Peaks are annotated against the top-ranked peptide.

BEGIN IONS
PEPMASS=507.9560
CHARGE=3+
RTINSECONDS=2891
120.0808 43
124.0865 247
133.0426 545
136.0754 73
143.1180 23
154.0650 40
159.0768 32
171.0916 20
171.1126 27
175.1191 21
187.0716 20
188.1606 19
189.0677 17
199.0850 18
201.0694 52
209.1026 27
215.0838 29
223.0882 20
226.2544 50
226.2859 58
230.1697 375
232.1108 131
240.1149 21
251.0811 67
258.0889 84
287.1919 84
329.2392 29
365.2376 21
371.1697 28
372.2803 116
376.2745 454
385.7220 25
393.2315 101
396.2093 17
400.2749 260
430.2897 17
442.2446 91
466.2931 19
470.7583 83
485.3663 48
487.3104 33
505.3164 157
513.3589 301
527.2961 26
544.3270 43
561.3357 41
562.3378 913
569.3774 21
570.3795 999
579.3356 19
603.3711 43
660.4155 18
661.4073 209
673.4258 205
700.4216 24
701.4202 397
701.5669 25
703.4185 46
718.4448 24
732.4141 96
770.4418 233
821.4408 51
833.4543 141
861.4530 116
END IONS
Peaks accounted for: y1 +K[TMT6plex] at 376.27; y2 +E at 505.32; y3 +G at 562.34; y4 +V at 661.41; y5 +C[Carbamidomethyl] at 821.44; b1 +[TMT6plex]-G at 287.19; b2 +L at 400.27; b3 +L at 513.36; b4 +G at 570.38; b5 +M at 701.42; b6 +C[Carbamidomethyl] at 861.45; y2-H2O at 487.31; y3-H2O at 544.33; a2 at 372.28; a3 at 485.37; a5 at 673.43; a6 at 833.45; internal-LG-CO at 143.12; internal-GE-CO at 159.08; internal-LG at 171.11; internal-GE at 187.07; internal-GM at 189.07; immonium C(cam) at 133.04; tag ion at 230.17
Potential peptides:
#1 [TMT6plex]-GLLGMC[Carbamidomethyl]VGEK[TMT6plex] 0.99
Chemical formula: C60[13C]8H118N14[15N]2O18S2
Share of listed intensity explained: 73%
Bond coverage: 9 of 9
Measured neutral mass: 1520.846 Da

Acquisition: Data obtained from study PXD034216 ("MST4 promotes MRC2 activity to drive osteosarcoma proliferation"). Species sampled: Homo sapiens. Recorded for this sample: strain: SaOS-2; material: osteosarcoma cells; tmt mix: MST4 overexpression and empty vector control, three replicates each. enzyme=trypsin. Instrument: Orbitrap Fusion (fragmentation by HCD).